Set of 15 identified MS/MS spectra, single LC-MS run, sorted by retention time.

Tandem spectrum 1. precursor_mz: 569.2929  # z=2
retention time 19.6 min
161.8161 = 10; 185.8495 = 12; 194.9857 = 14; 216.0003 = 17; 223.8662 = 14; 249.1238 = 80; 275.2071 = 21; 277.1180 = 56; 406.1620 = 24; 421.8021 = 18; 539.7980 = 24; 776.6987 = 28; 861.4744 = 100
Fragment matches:
275.2071: y2
861.4744: y8
277.1180: b2
406.1620: b3
249.1238: a2
Proposed sequence: FEEATAVDKK (prob. 90%)

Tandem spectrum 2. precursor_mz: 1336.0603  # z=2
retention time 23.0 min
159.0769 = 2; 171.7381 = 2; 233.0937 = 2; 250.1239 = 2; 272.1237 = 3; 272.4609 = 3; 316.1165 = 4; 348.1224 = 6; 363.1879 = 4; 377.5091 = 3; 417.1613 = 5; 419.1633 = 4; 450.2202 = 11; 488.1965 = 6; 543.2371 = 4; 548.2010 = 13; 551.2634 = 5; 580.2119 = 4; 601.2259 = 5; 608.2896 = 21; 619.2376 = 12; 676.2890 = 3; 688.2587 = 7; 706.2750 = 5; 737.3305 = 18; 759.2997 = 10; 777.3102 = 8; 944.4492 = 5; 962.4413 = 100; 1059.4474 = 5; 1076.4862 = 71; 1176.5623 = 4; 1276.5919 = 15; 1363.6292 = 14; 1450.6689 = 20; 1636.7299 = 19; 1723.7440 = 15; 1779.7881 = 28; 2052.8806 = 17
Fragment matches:
363.1879: y3
450.2202: y4
551.2634: y5
608.2896: y6
737.3305: y7
962.4413: y9
1076.4862: y10
1276.5919: y12
1363.6292: y13
1450.6689: y14
1636.7299: y16
1723.7440: y17
2052.8806: y21
233.0937: b2
348.1224: b3
419.1633: b4
548.2010: b5
619.2376: b6
706.2750: b7
777.3102: b8
1059.4474: y10-NH3
601.2259: b6-H2O
688.2587: b7-H2O
759.2997: b8-H2O
159.0769: internal AS
272.1237: internal AEA
316.1165: internal DAE
417.1613: internal TDAE
Proposed sequence: MTDAEASANGSGESSTVNPQEGTSSEK (prob. 99%)

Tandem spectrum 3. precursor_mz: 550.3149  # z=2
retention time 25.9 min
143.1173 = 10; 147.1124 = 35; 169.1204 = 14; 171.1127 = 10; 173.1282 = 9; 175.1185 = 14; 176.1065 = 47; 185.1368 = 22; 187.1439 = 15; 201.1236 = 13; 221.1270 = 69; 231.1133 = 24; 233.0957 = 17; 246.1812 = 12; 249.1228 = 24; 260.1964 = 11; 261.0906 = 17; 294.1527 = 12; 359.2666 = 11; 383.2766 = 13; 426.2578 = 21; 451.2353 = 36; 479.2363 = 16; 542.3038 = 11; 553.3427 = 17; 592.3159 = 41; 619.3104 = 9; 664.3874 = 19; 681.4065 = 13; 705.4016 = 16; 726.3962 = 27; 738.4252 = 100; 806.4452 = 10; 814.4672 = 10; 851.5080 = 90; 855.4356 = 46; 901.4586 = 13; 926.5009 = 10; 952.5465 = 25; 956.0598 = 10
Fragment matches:
147.1124: y1
260.1964: y2
359.2666: y3
553.3427: y5
681.4065: y6
738.4252: y7
851.5080: y8
426.2578: y8^2
952.5465: y9
249.1228: b2
231.1133: b2-H2O
221.1270: a2
143.1173: internal LG-CO
171.1127: internal LG
294.1527: internal GHV
Proposed sequence: FTLGQGHVIK (prob. 99%)

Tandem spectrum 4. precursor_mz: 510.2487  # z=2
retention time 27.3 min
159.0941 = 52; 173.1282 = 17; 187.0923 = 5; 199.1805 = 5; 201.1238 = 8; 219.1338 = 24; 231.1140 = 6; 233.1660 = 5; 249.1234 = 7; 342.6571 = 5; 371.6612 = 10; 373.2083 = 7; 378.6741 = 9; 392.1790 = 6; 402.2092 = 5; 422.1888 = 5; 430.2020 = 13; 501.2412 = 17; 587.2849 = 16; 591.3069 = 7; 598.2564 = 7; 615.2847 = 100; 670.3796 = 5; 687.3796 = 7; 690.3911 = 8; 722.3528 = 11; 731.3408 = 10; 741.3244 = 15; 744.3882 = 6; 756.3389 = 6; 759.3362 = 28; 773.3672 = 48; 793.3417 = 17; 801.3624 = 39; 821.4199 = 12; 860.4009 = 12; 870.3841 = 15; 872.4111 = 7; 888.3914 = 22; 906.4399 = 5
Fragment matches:
219.1338: y2
430.2020: b4
501.2412: b5
615.2847: b6
801.3624: b7
888.3914: b8
201.1238: y2-H2O
598.2564: b6-NH3
392.1790: b7-H2O^2
870.3841: b8-H2O
402.2092: a4
587.2849: a6
773.3672: a7
860.4009: a8
159.0941: immonium W
Proposed sequence: RGSEANWSL (prob. 99%)

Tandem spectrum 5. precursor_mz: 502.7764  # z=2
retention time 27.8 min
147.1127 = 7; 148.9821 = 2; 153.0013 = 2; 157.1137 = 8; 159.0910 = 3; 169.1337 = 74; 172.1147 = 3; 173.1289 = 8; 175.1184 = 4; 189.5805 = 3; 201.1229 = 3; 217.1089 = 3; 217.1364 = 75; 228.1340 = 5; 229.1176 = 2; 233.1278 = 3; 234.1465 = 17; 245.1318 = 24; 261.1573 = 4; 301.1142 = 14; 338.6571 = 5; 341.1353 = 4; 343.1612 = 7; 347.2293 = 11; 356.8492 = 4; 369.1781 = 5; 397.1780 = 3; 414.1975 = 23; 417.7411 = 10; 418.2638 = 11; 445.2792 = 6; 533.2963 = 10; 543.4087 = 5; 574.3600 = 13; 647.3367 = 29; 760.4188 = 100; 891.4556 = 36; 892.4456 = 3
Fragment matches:
147.1127: y1
234.1465: y2
347.2293: y3
418.2638: y4
533.2963: y5
647.3367: y6
760.4188: y7
891.4556: y8
245.1318: b2
201.1229: y4-NH3^2
217.1364: a2
228.1340: internal LN
301.1142: internal NDA
343.1612: internal LND
414.1975: internal LNDA
Proposed sequence: LMLNDAISK (prob. 99%)

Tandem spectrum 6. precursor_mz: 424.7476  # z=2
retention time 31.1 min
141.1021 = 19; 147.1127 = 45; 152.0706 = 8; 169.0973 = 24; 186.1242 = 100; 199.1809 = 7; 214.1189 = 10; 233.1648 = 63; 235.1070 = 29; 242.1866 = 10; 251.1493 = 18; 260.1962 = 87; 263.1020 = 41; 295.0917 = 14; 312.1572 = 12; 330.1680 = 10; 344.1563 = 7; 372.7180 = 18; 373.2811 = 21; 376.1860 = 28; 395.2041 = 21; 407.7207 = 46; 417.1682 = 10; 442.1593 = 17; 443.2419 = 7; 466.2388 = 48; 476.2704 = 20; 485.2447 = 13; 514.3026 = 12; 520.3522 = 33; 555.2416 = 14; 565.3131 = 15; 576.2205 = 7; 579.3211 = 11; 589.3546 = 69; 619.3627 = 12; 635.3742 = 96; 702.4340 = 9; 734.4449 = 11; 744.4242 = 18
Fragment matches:
147.1127: y1
260.1962: y2
373.2811: y3
520.3522: y4
635.3742: y5
734.4449: y6
214.1189: b2
242.1866: y2-H2O
186.1242: a2
376.1860: internal DFI
Proposed sequence: NVDFILK (prob. 99%)

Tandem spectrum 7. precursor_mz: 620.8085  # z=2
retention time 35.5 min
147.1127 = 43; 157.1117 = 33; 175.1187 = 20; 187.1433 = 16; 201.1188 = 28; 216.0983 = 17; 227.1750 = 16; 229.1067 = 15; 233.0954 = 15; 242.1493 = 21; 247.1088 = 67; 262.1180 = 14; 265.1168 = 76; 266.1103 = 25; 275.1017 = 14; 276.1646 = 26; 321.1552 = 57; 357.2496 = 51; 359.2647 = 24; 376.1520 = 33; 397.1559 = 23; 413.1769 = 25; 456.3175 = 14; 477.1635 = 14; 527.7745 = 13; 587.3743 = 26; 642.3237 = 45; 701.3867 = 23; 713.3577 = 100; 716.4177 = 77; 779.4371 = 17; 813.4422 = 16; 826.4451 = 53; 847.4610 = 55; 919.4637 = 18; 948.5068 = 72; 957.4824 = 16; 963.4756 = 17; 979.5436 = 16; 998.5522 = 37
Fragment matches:
147.1127: y1
359.2647: y3
587.3743: y5
716.4177: y6
847.4610: y7
948.5068: y8
275.1017: b2-H2O
376.1520: b3-H2O
265.1168: a2
477.1635: internal TMED
Proposed sequence: EYTMEDILVK (prob. 99%)

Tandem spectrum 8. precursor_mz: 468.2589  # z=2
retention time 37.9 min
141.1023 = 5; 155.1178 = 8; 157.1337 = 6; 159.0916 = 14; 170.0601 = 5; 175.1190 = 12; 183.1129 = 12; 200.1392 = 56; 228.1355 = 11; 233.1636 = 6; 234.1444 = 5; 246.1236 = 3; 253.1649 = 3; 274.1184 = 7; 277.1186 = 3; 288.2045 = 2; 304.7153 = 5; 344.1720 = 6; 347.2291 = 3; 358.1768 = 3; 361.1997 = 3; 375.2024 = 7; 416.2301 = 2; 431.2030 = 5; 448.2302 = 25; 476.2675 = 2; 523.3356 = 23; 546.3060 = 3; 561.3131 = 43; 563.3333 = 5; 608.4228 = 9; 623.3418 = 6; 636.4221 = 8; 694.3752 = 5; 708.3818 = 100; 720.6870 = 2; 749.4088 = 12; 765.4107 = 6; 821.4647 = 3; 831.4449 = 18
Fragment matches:
175.1190: y1
361.1997: y2
448.2302: y3
561.3131: y4
708.3818: y5
821.4647: y6
228.1355: b2
375.2024: b3
344.1720: y2-NH3
431.2030: y3-NH3
358.1768: b3-NH3
200.1392: a2
246.1236: internal SW-CO
274.1184: internal SW
159.0916: immonium W
Proposed sequence: NLFLSWR (prob. 99%)

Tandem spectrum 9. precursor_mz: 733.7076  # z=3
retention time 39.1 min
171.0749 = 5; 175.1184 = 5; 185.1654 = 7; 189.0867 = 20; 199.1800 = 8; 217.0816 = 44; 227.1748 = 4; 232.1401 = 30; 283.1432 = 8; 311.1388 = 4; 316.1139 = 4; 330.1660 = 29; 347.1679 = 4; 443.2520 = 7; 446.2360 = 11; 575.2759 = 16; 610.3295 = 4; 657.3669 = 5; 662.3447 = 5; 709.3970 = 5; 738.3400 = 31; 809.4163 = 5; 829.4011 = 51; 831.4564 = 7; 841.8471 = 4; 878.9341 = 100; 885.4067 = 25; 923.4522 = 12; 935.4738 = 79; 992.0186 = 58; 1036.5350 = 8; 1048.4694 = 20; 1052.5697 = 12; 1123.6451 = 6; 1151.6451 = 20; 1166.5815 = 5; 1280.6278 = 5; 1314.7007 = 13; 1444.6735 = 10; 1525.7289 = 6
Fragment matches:
175.1184: y1
232.1401: y2
347.1679: y3
446.2360: y4
575.2759: y5
738.3400: y6
885.4067: y7
1048.4694: y8
1444.6735: y12
829.4011: y14^2
878.9341: y15^2
935.4738: y16^2
992.0186: y17^2
217.0816: b2
330.1660: b3
443.2520: b4
1052.5697: b10
1151.6451: b11
1314.7007: b12
189.0867: a2
1123.6451: a11
199.1800: internal LI-CO
227.1748: internal LI
283.1432: internal YF-CO
311.1388: internal YF
Proposed sequence: SELIVGRPEAVYFYEVDGR (prob. 99%)

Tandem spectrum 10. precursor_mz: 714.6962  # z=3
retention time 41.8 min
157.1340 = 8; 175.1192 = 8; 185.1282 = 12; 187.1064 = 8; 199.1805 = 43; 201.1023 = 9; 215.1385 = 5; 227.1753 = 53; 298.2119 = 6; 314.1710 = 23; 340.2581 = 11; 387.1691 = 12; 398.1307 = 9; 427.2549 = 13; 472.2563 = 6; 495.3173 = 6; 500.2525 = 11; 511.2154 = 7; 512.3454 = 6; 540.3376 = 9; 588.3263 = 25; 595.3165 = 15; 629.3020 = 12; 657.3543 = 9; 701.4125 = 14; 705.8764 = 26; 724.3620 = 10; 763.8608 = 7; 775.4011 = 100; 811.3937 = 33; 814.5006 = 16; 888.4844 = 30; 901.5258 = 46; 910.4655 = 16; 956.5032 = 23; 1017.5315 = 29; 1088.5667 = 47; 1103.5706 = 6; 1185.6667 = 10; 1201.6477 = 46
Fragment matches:
175.1192: y1
595.3165: y5
724.3620: y6
811.3937: y7
910.4655: y8
657.3543: b7
956.5032: b10
1103.5706: b11
Proposed sequence: KGTGEALLADFEVSEGIYSR (prob. 90%)

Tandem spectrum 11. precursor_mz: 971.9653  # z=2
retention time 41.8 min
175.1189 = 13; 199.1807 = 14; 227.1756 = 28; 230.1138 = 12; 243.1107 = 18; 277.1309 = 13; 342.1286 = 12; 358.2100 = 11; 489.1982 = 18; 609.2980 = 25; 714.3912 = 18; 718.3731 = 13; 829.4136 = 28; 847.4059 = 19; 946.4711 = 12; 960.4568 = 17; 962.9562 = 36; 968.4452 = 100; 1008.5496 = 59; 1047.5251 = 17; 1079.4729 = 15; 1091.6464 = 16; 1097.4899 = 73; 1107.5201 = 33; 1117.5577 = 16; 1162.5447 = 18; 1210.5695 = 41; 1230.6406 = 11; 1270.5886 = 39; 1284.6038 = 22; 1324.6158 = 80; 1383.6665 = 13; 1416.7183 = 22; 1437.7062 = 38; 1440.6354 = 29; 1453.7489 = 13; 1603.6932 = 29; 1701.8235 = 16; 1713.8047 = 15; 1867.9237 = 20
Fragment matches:
175.1189: y1
609.2980: y5
968.4452: y8
1097.4899: y9
1210.5695: y10
1324.6158: y11
1437.7062: y12
1713.8047: y14
230.1138: b2
1079.4729: y9-H2O
342.1286: b3-NH3
489.1982: b4-NH3
829.4136: b7-NH3
962.9562: precursor-H2O^2
Proposed sequence: QTEFLNIEPFDYEAAR (prob. 99%)

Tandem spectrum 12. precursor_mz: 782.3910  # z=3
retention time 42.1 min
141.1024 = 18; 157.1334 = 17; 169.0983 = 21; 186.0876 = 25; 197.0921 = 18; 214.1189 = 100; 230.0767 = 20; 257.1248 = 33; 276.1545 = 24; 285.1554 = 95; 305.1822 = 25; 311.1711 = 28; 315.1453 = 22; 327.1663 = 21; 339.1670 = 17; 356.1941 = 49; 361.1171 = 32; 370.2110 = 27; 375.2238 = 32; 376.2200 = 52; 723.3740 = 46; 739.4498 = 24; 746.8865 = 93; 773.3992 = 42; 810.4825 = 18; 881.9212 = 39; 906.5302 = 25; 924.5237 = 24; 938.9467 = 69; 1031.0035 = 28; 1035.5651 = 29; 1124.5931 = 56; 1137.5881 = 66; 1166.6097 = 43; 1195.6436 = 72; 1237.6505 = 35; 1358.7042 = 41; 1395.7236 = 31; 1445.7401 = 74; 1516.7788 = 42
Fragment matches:
305.1822: y3
376.2200: y4
739.4498: y7
810.4825: y8
924.5237: y9
1195.6436: y12
1358.7042: y13
1445.7401: y14
723.3740: y14^2
1516.7788: y15
881.9212: y17^2
938.9467: y18^2
1031.0035: y20^2
214.1189: b2
285.1554: b3
356.1941: b4
197.0921: b2-NH3
339.1670: b4-NH3
186.0876: internal NA
230.0767: internal ND
257.1248: internal NAA
361.1171: internal NDM
370.2110: internal NAAI
Proposed sequence: VNAAINDMASYAEANAHLIAASK (prob. 99%)
Likely co-fragmented peptide: APGTAMEFSLAIVEK/2 at m/z 782.41, with b2 169.0983, y2 276.1545, b4 327.1663, y3 375.2238, y8 906.5302, y10 1166.6097, y11 1237.6505, y13 1395.7236

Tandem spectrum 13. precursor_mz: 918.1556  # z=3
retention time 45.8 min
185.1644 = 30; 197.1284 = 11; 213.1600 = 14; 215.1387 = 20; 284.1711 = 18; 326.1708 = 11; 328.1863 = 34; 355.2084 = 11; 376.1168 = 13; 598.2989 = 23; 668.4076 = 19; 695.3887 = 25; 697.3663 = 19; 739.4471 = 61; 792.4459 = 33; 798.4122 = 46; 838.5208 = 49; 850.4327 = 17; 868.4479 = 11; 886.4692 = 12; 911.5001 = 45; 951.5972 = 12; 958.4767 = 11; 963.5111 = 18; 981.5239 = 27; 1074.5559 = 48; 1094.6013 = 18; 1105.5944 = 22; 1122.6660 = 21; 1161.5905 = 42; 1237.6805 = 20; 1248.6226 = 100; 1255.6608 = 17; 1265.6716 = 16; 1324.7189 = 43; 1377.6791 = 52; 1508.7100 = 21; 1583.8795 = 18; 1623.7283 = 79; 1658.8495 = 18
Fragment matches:
284.1711: y2
355.2084: y3
668.4076: y6
739.4471: y7
838.5208: y8
951.5972: y9
1122.6660: y11
1237.6805: y12
1324.7189: y13
1658.8495: y16
886.4692: y17^2
1105.5944: y21^2
1255.6608: y24^2
868.4479: b8
981.5239: b9
1094.6013: b10
1265.6716: b12
850.4327: b8-H2O
963.5111: b9-H2O
215.1387: a2
326.1708: internal PDL
Proposed sequence: ELDGKPDLIIGNYSDGNLVASLLAHK (prob. 99%)
Likely co-fragmented peptide: LVDMESSYLTVEFFR/2 at m/z 918.45, with b2 213.1600, b3 328.1863, y4 598.2989, y5 697.3663, y6 798.4122, y7 911.5001, y8 1074.5559, y9 1161.5905, y10 1248.6226, y12 1508.7100, y13 1623.7283

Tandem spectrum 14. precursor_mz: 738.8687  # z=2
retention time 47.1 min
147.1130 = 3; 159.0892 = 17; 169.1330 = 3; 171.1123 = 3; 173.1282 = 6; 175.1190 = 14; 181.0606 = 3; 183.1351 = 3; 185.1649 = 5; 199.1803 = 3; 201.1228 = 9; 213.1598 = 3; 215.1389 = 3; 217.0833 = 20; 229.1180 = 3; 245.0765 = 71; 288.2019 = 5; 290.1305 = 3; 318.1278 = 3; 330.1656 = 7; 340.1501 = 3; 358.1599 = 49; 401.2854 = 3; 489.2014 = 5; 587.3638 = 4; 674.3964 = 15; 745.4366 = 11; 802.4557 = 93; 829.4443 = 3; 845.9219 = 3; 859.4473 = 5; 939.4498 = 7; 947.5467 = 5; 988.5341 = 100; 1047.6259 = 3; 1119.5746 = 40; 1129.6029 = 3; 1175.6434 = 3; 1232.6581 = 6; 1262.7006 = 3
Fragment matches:
175.1190: y1
288.2019: y2
401.2854: y3
587.3638: y4
674.3964: y5
745.4366: y6
802.4557: y7
988.5341: y8
1119.5746: y9
1232.6581: y10
245.0765: b2
358.1599: b3
489.2014: b4
340.1501: b3-H2O
217.0833: a2
330.1656: a3
290.1305: internal MW-CO
318.1278: internal MW
159.0892: immonium W
Proposed sequence: DELMWGASWLLR (prob. 99%)

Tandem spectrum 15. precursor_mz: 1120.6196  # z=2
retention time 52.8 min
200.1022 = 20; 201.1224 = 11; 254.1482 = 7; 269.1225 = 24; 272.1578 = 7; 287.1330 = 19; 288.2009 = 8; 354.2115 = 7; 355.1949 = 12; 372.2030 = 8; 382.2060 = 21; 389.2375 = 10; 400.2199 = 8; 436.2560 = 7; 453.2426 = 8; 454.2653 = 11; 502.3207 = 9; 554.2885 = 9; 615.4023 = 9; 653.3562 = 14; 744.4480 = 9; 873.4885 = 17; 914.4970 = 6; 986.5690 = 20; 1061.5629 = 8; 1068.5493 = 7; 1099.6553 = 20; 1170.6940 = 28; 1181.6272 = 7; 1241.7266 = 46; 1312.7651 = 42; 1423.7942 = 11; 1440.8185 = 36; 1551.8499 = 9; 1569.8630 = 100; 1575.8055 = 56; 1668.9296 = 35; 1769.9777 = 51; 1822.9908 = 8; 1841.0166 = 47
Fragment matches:
389.2375: y3
502.3207: y4
615.4023: y5
744.4480: y6
873.4885: y7
986.5690: y8
1099.6553: y9
1170.6940: y10
1241.7266: y11
1312.7651: y12
1440.8185: y13
1569.8630: y14
1668.9296: y15
1769.9777: y16
1841.0166: y17
200.1022: b2
287.1330: b3
400.2199: b4
1423.7942: y13-NH3
1551.8499: y14-H2O
1822.9908: y17-H2O
269.1225: b3-H2O
382.2060: b4-H2O
453.2426: b5-H2O
554.2885: b6-H2O
653.3562: b7-H2O
201.1224: internal SI
254.1482: internal SIA-H2O
272.1578: internal SIA
Proposed sequence: AQSIATVEQAAALIEELLLEK (prob. 99%)

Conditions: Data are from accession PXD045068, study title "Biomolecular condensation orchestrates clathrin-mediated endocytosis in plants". Origin (species): Arabidopsis thaliana. The study asks how the disordered TPLATE complex subunits AtEH1 and AtEH2 drive biomolecular condensation during clathrin-mediated endocytosis in plants. Proximity labelling with AtEH1 fused to TurboID in Arabidopsis cell suspension cultures identified proximal proteins, compared against a large set of TurboID experiments with unrelated baits. Conditions of this sample: strain: PSB-D; material: cell suspension culture. Cleaved with trypsin. Data acquired on Q Exactive.